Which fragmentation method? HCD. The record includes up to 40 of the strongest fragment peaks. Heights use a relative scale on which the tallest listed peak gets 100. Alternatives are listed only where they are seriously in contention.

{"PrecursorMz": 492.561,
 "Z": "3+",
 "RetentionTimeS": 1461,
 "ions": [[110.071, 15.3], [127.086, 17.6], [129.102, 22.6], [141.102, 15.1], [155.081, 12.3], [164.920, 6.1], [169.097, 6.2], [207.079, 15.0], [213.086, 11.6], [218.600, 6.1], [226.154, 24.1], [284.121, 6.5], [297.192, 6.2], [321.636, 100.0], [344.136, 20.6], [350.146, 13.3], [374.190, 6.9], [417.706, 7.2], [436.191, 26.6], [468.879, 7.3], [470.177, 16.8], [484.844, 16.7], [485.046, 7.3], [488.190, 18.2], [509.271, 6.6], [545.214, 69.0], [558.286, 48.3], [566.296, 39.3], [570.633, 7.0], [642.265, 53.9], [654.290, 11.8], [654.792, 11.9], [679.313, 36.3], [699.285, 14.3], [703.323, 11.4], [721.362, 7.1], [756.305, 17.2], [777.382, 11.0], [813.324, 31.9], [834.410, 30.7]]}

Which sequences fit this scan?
{"APKPDGPGGGPGGSHMG": "firm"}

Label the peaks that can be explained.
y2 at 207.08 | y3 at 344.14 | y5 at 488.19 | y6 at 545.21 | y7 at 642.27 | y7++ at 321.64 | y8 at 699.29 | y8++ at 350.15 | y9 at 756.31 | y10 at 813.32 | y15++ at 654.29 | y16+++ at 468.88 | b2 at 169.10 | b3 at 297.19 | b5 at 509.27 | b6 at 566.30 | b9 at 777.38 | b10 at 834.41 | b10++ at 417.71 | y5-H2O at 470.18 | a2 at 141.10 | internal GP-CO at 127.09 | internal GP at 155.08 | internal PD at 213.09 | internal PK at 226.15 | internal PGGSH at 436.19 | Imm-H at 110.07 | y15++ M+1 at 654.79